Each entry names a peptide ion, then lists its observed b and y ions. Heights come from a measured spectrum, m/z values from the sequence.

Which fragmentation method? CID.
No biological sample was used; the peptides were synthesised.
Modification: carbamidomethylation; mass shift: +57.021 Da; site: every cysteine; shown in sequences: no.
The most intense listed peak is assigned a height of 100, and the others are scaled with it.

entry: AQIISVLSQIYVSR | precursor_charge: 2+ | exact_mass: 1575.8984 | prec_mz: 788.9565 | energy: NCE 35
262.151 ... 21% <y2>
313.187 ... 12% <b3>
361.219 ... 40% <y3>
426.271 ... 10% <b4>
483.274 ... 3% <y8 2+>
513.303 ... 9% <b5>
524.283 ... 100% <y4>
532.809 ... 1% <y9 2+>
576.325 ... 4% <y10 2+>
612.372 ... 46% <b6>
632.867 ... 10% <y11 2+>
637.367 ... 43% <y5>
689.409 ... 67% <y12 2+>
725.456 ... 53% <b7>
753.438 ... 5% <y13 2+>
765.425 ... 37% <y6>
812.488 ... 13% <b8>
852.457 ... 98% <y7>
940.546 ... 16% <b9>
965.541 ... 79% <y8>
1053.630 ... 58% <b10>
1064.610 ... 14% <y9>
1151.642 ... 45% <y10>
1216.694 ... 49% <b11>
1264.726 ... 23% <y11>
1315.762 ... 47% <b12>
1377.810 ... 50% <y12>
1402.794 ... 10% <b13>

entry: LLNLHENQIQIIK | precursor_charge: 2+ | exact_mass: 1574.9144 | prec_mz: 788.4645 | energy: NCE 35
227.175 ... 1% <b2>
260.197 ... 10% <y2>
341.218 ... 21% <b3>
360.706 ... 1% <b6 2+>
371.745 ... 1% <y6 2+>
373.281 ... 12% <y3>
454.302 ... 7% <b4>
481.756 ... 7% <b8 2+>
493.287 ... 1% <y8 2+>
501.340 ... 20% <y4>
538.298 ... 6% <b9 2+>
561.817 ... 37% <y9 2+>
591.361 ... 29% <b5>
602.328 ... 53% <b10 2+>
614.424 ... 13% <y5>
618.359 ... 19% <y10 2+>
658.870 ... 30% <b11 2+>
675.380 ... 75% <y11 2+>
715.412 ... 10% <b12 2+>
720.404 ... 29% <b6>
731.922 ... 22% <y12 2+>
742.482 ... 9% <y6>
834.447 ... 7% <b7>
856.525 ... 49% <y7>
962.505 ... 24% <b8>
985.568 ... 81% <y8>
1075.589 ... 40% <b9>
1122.627 ... 100% <y9>
1203.648 ... 42% <b10>
1235.711 ... 13% <y10>
1316.732 ... 45% <b11>
1349.754 ... 10% <y11>
1429.816 ... 27% <b12>

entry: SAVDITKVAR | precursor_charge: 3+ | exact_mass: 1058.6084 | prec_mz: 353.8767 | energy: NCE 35
159.076 ... 9% <b2>
173.116 ... 1% <y3 2+>
175.119 ... 1% <y1>
237.163 ... 1% <y4 2+>
246.156 ... 1% <y2>
258.145 ... 1% <b3>
287.687 ... 1% <y5 2+>
344.229 ... 4% <y6 2+>
345.224 ... 1% <y3>
373.172 ... 1% <b4>
401.743 ... 7% <y7 2+>
407.737 ... 1% <b8 2+>
443.256 ... 1% <b9 2+>
451.277 ... 100% <y8 2+>
473.319 ... 1% <y4>
486.795 ... 7% <y9 2+>
574.367 ... 1% <y5>
587.304 ... 1% <b6>
687.451 ... 1% <y6>
715.398 ... 1% <b7>
802.478 ... 1% <y7>

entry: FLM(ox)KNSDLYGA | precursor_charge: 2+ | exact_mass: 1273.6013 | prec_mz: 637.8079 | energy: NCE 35
261.160 ... 7% <b2>
310.140 ... 23% <y3>
369.186 ... 1% <b6 2+>
408.195 ... 7% <b3>
423.224 ... 5% <y4>
426.700 ... 2% <b7 2+>
483.242 ... 9% <b8 2+>
507.732 ... 13% <y9 2+>
536.290 ... 7% <b4>
538.251 ... 4% <y5>
564.773 ... 100% <b9 2+>
593.284 ... 54% <b10 2+>
625.283 ... 3% <y6>
650.333 ... 4% <b5>
737.365 ... 6% <b6>
739.326 ... 3% <y7>
852.392 ... 11% <b7>
867.421 ... 10% <y8>
965.476 ... 64% <b8>
1014.456 ... 24% <y9>
1127.540 ... 1% <y10>
1128.539 ... 15% <b9>
1185.561 ... 1% <b10>

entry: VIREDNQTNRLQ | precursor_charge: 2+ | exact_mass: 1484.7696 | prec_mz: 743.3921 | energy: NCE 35
213.160 ... 1% <b2>
260.160 ... 1% <y2>
364.190 ... 1% <b6 2+>
369.261 ... 4% <b3>
380.209 ... 1% <y6 2+>
416.262 ... 2% <y3>
437.230 ... 1% <y7 2+>
478.743 ... 1% <b8 2+>
494.744 ... 1% <y8 2+>
498.303 ... 4% <b4>
530.305 ... 4% <y4>
535.765 ... 1% <b9 2+>
613.330 ... 100% <b5>
613.815 ... 100% <b10 2+>
631.352 ... 6% <y5>
637.316 ... 4% <y10 2+>
670.357 ... 19% <b11 2+>
693.858 ... 2% <y11 2+>
727.373 ... 6% <b6>
759.411 ... 3% <y6>
855.432 ... 6% <b7>
873.454 ... 57% <y7>
956.480 ... 3% <b8>
988.481 ... 7% <y8>
1070.522 ... 3% <b9>
1117.523 ... 7% <y9>
1226.624 ... 1% <b10>
1273.624 ... 1% <y10>
1339.708 ... 1% <b11>

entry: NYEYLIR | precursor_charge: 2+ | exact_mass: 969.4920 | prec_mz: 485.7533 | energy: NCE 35
175.119 ... 5% <y1>
278.114 ... 34% <b2>
282.679 ... 1% <y4 2+>
288.203 ... 8% <y2>
347.200 ... 1% <y5 2+>
401.287 ... 11% <y3>
407.156 ... 14% <b3>
428.732 ... 11% <y6 2+>
564.350 ... 37% <y4>
570.219 ... 7% <b4>
683.304 ... 9% <b5>
693.393 ... 100% <y5>
796.388 ... 6% <b6>
856.456 ... 2% <y6>

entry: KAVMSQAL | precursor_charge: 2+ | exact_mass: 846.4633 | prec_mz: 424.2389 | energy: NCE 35
132.102 ... 19% <y1>
200.139 ... 3% <b2>
203.139 ... 19% <y2>
259.144 ... 1% <b5 2+>
299.208 ... 17% <b3>
323.173 ... 4% <b6 2+>
331.198 ... 8% <y3>
358.692 ... 42% <b7 2+>
418.230 ... 1% <y4>
430.248 ... 33% <b4>
517.280 ... 10% <b5>
549.270 ... 19% <y5>
645.339 ... 42% <b6>
648.339 ... 5% <y6>
716.376 ... 100% <b7>
719.376 ... 1% <y7>

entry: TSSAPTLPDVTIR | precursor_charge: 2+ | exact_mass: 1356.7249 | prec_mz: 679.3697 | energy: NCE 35
276.119 ... 1% <b3>
288.203 ... 1% <y2>
347.156 ... 9% <b4>
389.251 ... 4% <y3>
407.245 ... 1% <y7 2+>
444.209 ... 1% <b5>
488.319 ... 3% <y4>
506.295 ... 40% <y9 2+>
541.814 ... 7% <y10 2+>
545.257 ... 1% <b6>
585.330 ... 6% <y11 2+>
603.346 ... 1% <y5>
628.846 ... 1% <y12 2+>
658.341 ... 20% <b7>
700.399 ... 62% <y6>
755.393 ... 1% <b8>
813.483 ... 5% <y7>
870.420 ... 1% <b9>
914.531 ... 6% <y8>
969.489 ... 3% <b10>
1011.583 ... 100% <y9>
1070.536 ... 1% <b11>
1082.620 ... 3% <y10>
1169.652 ... 3% <y11>
1183.620 ... 1% <b12>

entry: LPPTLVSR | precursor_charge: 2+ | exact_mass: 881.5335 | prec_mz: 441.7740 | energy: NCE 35
175.119 ... 1% <y1>
211.144 ... 23% <b2>
237.655 ... 1% <y4 2+>
262.151 ... 1% <y2>
288.179 ... 1% <y5 2+>
308.197 ... 1% <b3>
336.706 ... 20% <y6 2+>
361.219 ... 3% <y3>
385.232 ... 71% <y7 2+>
409.245 ... 1% <b4>
474.303 ... 2% <y4>
522.329 ... 2% <b5>
575.351 ... 2% <y5>
621.397 ... 1% <b6>
672.404 ... 100% <y6>
708.429 ... 1% <b7>
769.457 ... 2% <y7>

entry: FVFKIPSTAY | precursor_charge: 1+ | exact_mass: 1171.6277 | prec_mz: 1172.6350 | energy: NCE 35
354.166 ... 1% <y3>
394.213 ... 4% <b3>
441.198 ... 1% <y4>
522.307 ... 22% <b4>
538.251 ... 9% <y5>
635.392 ... 100% <b5>
651.335 ... 9% <y6>
732.444 ... 2% <b6>
779.430 ... 5% <y7>
819.476 ... 2% <b7>
920.524 ... 15% <b8>
926.498 ... 7% <y8>
991.561 ... 29% <b9>
1025.567 ... 1% <y9>

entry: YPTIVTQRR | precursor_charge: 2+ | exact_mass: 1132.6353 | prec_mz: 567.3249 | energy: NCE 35
175.119 ... 34% <y1>
261.123 ... 20% <b2>
280.667 ... 1% <y4 2+>
330.201 ... 4% <y5 2+>
331.220 ... 4% <y2>
362.171 ... 23% <b3>
386.743 ... 19% <y6 2+>
437.267 ... 42% <y7 2+>
459.279 ... 9% <y3>
475.255 ... 12% <b4>
480.269 ... 4% <b8 2+>
485.793 ... 100% <y8 2+>
560.326 ... 26% <y4>
574.324 ... 6% <b5>
659.395 ... 30% <y5>
675.371 ... 3% <b6>
772.479 ... 13% <y6>
803.430 ... 3% <b7>
873.526 ... 17% <y7>
959.531 ... 90% <b8>
970.579 ... 1% <y8>

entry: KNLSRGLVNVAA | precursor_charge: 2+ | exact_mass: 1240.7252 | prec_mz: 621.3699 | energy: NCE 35
243.145 ... 1% <b2>
260.160 ... 1% <y3>
356.229 ... 1% <b3>
374.203 ... 2% <y4>
385.238 ... 1% <b7 2+>
400.243 ... 1% <y8 2+>
434.772 ... 4% <b8 2+>
443.261 ... 1% <b4>
473.272 ... 1% <y5>
491.793 ... 12% <b9 2+>
500.301 ... 1% <y10 2+>
541.327 ... 75% <b10 2+>
557.322 ... 3% <y11 2+>
576.846 ... 100% <b11 2+>
586.356 ... 8% <y6>
599.362 ... 5% <b5>
643.377 ... 1% <y7>
656.384 ... 1% <b6>
769.468 ... 6% <b7>
799.478 ... 1% <y8>
868.536 ... 15% <b8>
886.510 ... 4% <y9>
982.579 ... 5% <b9>
999.595 ... 4% <y10>
1081.648 ... 2% <b10>
1113.637 ... 14% <y11>
1152.685 ... 1% <b11>

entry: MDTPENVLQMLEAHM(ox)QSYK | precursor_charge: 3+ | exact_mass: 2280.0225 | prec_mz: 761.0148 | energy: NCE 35
247.075 ... 9% <b2>
310.176 ... 2% <y2>
348.122 ... 17% <b3>
397.208 ... 1% <y3>
405.184 ... 2% <y6 2+>
445.175 ... 1% <b4>
505.224 ... 4% <y8 2+>
525.267 ... 1% <y4>
574.218 ... 2% <b5>
627.286 ... 17% <y10 2+>
672.302 ... 5% <y5>
688.261 ... 3% <b6>
691.316 ... 7% <y11 2+>
747.858 ... 18% <y12 2+>
787.329 ... 3% <b7>
797.392 ... 7% <y13 2+>
805.371 ... 1% <b14 2+>
809.361 ... 3% <y6>
854.413 ... 10% <y14 2+>
878.889 ... 1% <b15 2+>
880.398 ... 4% <y7>
918.935 ... 21% <y15 2+>
942.918 ... 2% <b16 2+>
986.434 ... 3% <b17 2+>
1009.441 ... 6% <y8>
1017.985 ... 100% <y17 2+>
1028.472 ... 1% <b9>
1067.966 ... 10% <b18 2+>
1122.525 ... 1% <y9>
1159.512 ... 1% <b10>
1253.565 ... 1% <y10>
1272.596 ... 1% <b11>
1401.639 ... 1% <b12>
1593.776 ... 1% <y13>
1933.915 ... 1% <y16>